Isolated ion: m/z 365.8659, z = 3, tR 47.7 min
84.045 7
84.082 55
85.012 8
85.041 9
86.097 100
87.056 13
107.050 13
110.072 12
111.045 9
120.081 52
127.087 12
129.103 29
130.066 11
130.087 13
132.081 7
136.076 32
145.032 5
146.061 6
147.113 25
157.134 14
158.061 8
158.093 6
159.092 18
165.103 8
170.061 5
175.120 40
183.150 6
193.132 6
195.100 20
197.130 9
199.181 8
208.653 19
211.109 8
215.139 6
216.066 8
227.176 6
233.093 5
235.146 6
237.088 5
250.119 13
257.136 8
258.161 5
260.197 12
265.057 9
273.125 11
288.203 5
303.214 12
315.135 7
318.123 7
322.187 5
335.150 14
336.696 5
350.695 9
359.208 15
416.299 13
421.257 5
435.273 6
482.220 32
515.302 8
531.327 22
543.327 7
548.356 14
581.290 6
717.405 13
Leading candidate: KWTVVFC[Carbamidomethyl]R
Certainty: 0.99
Molecular formula: C51H78N14O11S; Mass error: +5.8 ppm; Bond coverage: 5 of 7; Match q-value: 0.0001; Protein match: Nitrite oxidoreductase subunit C (nrxC, Q1PZD4); Taxon: Kuenenia stuttgartiensis
Explained peaks:
y1: 175.12
y2: 335.15
y3: 482.22
y4: 581.29
b2^2+: 158.09
b4: 515.30
y2-17: 318.12
K-17 immonium: 84.08
F immonium: 120.08
W immonium: 159.09

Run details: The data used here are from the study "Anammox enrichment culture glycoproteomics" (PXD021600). The study covers Candidatus Kuenenia stuttgartensis and Candidatus Brocadia sapporoensis. For digestion, trypsin was used. The instrument in this experiment was Q Exactive; ions were fragmented by HCD.